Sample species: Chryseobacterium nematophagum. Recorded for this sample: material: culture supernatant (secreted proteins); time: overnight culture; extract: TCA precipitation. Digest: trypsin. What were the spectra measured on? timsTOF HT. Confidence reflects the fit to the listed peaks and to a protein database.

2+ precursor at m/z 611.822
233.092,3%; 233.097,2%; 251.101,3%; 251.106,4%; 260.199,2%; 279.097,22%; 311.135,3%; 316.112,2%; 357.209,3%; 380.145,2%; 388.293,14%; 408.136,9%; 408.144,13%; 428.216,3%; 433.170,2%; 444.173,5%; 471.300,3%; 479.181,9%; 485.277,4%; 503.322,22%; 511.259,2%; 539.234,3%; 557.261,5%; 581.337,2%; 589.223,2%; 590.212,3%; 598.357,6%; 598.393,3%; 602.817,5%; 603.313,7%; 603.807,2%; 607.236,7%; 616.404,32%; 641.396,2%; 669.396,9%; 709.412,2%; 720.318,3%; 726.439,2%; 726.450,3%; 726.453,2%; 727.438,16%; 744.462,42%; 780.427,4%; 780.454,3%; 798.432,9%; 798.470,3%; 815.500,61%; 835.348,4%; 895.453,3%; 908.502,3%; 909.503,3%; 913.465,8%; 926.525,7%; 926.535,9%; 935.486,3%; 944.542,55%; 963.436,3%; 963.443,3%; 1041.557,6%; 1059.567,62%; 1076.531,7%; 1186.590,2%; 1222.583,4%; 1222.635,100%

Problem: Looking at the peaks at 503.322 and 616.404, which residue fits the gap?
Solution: Gap of 113.082 observed, consistent with residue mass 113.084 for leucine or isoleucine (L/I).

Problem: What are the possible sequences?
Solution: YDEAQLDKLK
Match confidence: firm

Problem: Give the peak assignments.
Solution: 260.20 is y2 | 388.29 is y3 | 503.32 is y4 | 616.40 is y5 | 744.46 is y6 | 815.50 is y7 | 944.54 is y8 | 1059.57 is y9 | 279.10 is b2 | 408.14 is b3 | 479.18 is b4 | 607.24 is b5 | 720.32 is b6 | 835.35 is b7 | 963.44 is b8 | 1076.53 is b9 | 598.39 is y5-H2O | 726.45 is y6-H2O | 727.44 is y6-NH3 | 798.47 is y7-NH3 | 926.54 is y8-H2O | 1041.56 is y9-H2O | 589.22 is b5-H2O | 590.21 is b5-NH3 | 251.10 is a2 | 380.15 is a3 | 602.82 is prec-H2O 2+ | 603.31 is prec-NH3 2+ | 1222.64 is prec | 316.11 is internal DEA | 428.22 is internal AQLD | 444.17 is internal DEAQ